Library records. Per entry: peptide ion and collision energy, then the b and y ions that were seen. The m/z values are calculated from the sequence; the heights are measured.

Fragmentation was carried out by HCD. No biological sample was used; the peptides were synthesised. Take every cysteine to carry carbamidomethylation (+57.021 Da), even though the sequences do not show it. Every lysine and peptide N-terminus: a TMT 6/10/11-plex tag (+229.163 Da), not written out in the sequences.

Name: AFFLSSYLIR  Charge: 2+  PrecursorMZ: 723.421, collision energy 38
175.119 100 y(1)
288.203 10 y(2)
301.207 71 b(1)
401.287 7 y(3)
448.276 42 b(2)
564.350 5 y(4)
595.344 49 b(3)
651.382 8 y(5)
708.428 31 b(4)
738.414 20 y(6)
795.460 21 b(5)
851.499 17 y(7)
882.492 40 b(6)
998.567 24 y(8)
1045.556 27 b(7)
1145.635 35 y(9)
1158.640 20 b(8)
1271.724 10 b(9)

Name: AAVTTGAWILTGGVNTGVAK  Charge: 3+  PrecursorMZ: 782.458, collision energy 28
376.276 39 y(1)
447.313 77 y(2)
471.313 5 b(3)
516.306 5 y(9) 2+
546.381 18 y(3)
566.830 10 y(10) 2+
572.361 8 b(4)
603.403 73 y(4)
623.372 8 y(11) 2+
673.408 5 b(5)
704.450 31 y(5)
730.430 10 b(6)
801.467 100 b(7)
818.493 96 y(6)
917.562 19 y(7)
974.583 35 y(8)
987.546 67 b(8)
1031.605 52 y(9)
1100.630 47 b(9)
1132.652 40 y(10)
1213.714 26 b(10)
1245.736 20 y(11)
1314.762 10 b(11)
1428.805 4 b(13)
1527.873 6 b(14)

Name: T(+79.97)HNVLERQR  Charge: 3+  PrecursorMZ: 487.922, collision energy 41
175.119 100 y(1)
230.143 43 y(3) 2+
274.625 7 b(2) 2+
303.178 42 y(2)
331.647 39 b(3) 2+
351.206 17 y(5) 2+
381.181 8 b(4) 2+
400.741 18 y(6) 2+
411.184 10 b(1)
457.762 31 y(7) 2+
459.279 17 y(3)
526.291 52 y(8) 2+
548.243 5 b(2)
588.321 16 y(4)
662.286 8 b(3)
701.405 19 y(5)
800.474 8 y(6)
914.517 10 y(7)

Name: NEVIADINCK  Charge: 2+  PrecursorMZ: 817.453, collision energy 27
344.213 23 b(1)
376.276 26 y(1)
473.256 75 b(2)
536.306 21 y(2)
572.324 77 b(3)
650.349 39 y(3)
685.408 59 b(4)
756.445 32 b(5)
763.433 100 y(4)
871.472 94 b(6)
878.460 30 y(5)
949.497 55 y(6)
984.556 14 b(7)
1062.582 40 y(7)
1098.599 6 b(8)
1161.650 16 y(8)
1290.693 8 y(9)

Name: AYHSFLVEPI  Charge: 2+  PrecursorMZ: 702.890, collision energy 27
132.102 9 y(1)
229.155 100 y(2)
358.197 9 y(3)
418.219 22 b(5) 2+
464.271 1 b(2)
474.761 62 b(6) 2+
524.295 38 b(7) 2+
588.816 100 b(8) 2+
601.330 5 b(3)
637.343 10 b(9) 2+
688.362 5 b(4)
835.430 8 b(5)
948.514 13 b(6)
1047.583 21 b(7)
1176.625 50 b(8)

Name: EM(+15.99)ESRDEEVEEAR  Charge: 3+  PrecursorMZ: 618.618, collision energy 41
175.119 42 y(1)
246.156 100 y(2)
359.213 16 b(1)
375.199 20 y(3)
497.229 2 b(6) 2+
504.241 19 y(4)
506.248 4 b(2)
561.750 2 b(7) 2+
566.765 8 y(9) 2+
603.310 31 y(5)
610.281 67 y(10) 2+
626.272 12 b(8) 2+
635.291 7 b(3)
674.802 12 y(11) 2+
675.806 3 b(9) 2+
722.323 2 b(4)
732.352 20 y(6)
740.327 7 b(10) 2+
804.848 5 b(11) 2+
861.395 20 y(7)
976.422 19 y(8)

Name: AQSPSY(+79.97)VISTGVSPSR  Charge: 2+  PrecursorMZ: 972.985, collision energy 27
175.119 16 y(1)
301.207 46 b(1)
359.204 45 y(3)
429.266 80 b(2)
446.236 47 y(4)
516.298 100 b(3)
545.304 8 y(5)
602.326 23 y(6)
703.373 18 y(7)
790.405 30 y(8)
903.489 13 y(9)
943.412 12 b(6)
1002.558 7 y(10)
1042.481 13 b(7)
1155.565 21 b(8)
1242.597 5 b(9)
1245.588 5 y(11)
1429.672 47 y(13)
1499.734 19 b(12)
1516.704 27 y(14)

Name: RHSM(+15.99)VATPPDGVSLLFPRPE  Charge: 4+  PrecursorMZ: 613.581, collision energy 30
245.113 4 y(2)
249.637 2 y(4) 2+
323.171 3 y(5) 2+
343.522 2 b(7) 3+
375.873 1 b(8) 3+
401.214 4 y(3)
446.566 2 b(10) 3+
464.255 4 b(6) 2+
465.573 12 b(11) 3+
498.267 69 y(4)
498.596 5 b(12) 3+
514.779 43 b(7) 2+
527.607 17 b(13) 3+
563.305 3 b(8) 2+
645.336 83 y(5)
669.345 29 b(10) 2+
689.351 2 y(19) 3+
697.856 100 b(11) 2+
736.403 4 b(18) 3+
747.390 25 b(12) 2+
758.420 62 y(6)
790.906 32 b(13) 2+
847.448 14 b(14) 2+
847.959 12 y(16) 2+
871.504 12 y(7)
903.990 4 b(15) 2+
927.503 2 b(6)
958.536 30 y(8)
1028.551 9 b(7)

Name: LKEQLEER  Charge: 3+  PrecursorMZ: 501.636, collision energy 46
175.119 100 y(1)
304.162 64 y(2)
343.254 18 b(1)
350.760 13 b(2) 2+
415.281 42 b(3) 2+
433.204 7 y(3)
479.310 50 b(4) 2+
535.852 8 b(5) 2+
546.288 9 y(4)
580.827 4 y(7) 2+
600.374 10 b(6) 2+
674.347 13 y(5)
829.555 2 b(3)